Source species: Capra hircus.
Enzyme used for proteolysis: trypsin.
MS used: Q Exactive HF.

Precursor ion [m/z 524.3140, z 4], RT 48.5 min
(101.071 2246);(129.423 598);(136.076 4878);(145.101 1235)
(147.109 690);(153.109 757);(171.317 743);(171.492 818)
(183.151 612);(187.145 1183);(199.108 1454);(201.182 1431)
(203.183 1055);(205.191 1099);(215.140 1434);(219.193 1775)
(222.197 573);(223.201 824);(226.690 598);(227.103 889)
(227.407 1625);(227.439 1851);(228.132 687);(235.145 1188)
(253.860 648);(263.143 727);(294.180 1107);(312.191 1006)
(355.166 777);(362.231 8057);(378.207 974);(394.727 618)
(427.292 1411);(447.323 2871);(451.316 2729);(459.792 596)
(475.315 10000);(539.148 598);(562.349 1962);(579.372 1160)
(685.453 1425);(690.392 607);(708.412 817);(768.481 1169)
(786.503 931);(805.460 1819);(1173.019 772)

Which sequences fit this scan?
- [+304.2054]-GIPLTIYVQPEQK[+304.2054] | 99%

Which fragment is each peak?
451.316 (y1), 579.372 (y2), 708.412 (y3), 805.460 (y4), 362.231 (b1), 475.315 (b2), 685.453 (b4), 786.503 (b5), 562.349 (y2-NH3), 690.392 (y3-H2O), 394.727 (y4-NH3++), 768.481 (b5-H2O), 447.323 (a2), 199.108 (int(PE-CO)), 227.103 (int(PE)), 228.132 (int(VQ)), 294.180 (int(PLT-H2O)), 312.191 (int(PLT)), 101.071 (Imm-Q), 136.076 (Imm-Y)